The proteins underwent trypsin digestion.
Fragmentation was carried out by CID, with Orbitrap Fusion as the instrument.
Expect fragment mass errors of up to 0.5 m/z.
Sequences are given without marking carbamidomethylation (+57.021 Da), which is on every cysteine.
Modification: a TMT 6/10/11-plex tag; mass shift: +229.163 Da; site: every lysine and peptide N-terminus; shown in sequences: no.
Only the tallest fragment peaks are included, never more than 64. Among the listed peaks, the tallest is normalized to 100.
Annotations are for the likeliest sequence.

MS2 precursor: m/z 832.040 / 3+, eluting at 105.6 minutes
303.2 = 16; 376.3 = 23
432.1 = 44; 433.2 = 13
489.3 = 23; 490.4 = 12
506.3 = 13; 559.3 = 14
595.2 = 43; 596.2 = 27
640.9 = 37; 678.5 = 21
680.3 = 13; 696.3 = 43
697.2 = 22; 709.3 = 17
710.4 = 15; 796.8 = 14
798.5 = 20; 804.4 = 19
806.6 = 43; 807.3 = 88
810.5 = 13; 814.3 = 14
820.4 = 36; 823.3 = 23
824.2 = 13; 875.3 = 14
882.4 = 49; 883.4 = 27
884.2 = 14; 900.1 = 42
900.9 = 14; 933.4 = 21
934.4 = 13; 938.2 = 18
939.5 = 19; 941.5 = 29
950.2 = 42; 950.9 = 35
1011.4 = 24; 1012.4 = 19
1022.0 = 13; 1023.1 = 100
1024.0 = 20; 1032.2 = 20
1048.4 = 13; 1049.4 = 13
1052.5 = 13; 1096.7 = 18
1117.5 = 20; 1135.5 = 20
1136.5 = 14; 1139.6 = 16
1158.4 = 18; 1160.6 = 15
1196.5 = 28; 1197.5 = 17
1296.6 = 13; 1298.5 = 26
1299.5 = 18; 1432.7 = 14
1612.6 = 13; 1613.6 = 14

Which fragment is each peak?
303.2 (y2 +QR), 432.1 (y3 +E), 595.2 (y4 +Y), 696.3 (y5 +T), 882.4 (y6 +W), 1011.4 (y7 +E), 506.3 (y7^2), 1196.5 (y9 +GQ), 680.3 (y10^2 +Y), 804.4 (b5), 933.4 (b6 +E), 1048.4 (b7 +D), 1135.5 (b8 +S), 1298.5 (b9 +Y), 678.5 (b10^2 +G), 1612.6 (b12 +QE), 807.3 (b12^2), 900.1 (b13^2 +W), 950.2 (b14^2 +T), 1032.2 (b15^2 +Y), 1096.7 (b16^2 +E), 1160.6 (b17^2 +Q), 559.3 (b3-NH3), 1117.5 (b8-H2O), 640.9 (b9-H2O^2), 941.5 (b14-H2O^2), 1023.1 (b15-H2O^2), 433.2 (y3 iso1), 697.2 (y5 iso1), 883.4 (y6 iso1), 934.4 (b6 iso1), 1012.4 (y7 iso1), 1136.5 (b8 iso1), 1197.5 (y9 iso1), 1299.5 (b9 iso1), 1613.6 (b12 iso1)

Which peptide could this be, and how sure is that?
TMNDLEDSYGQEWTYEQR
Conf.: confident

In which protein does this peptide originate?
Sodium/potassium-transporting ATPase subunit alpha-2 (ATP1A2, P50993), residues 891 to 908.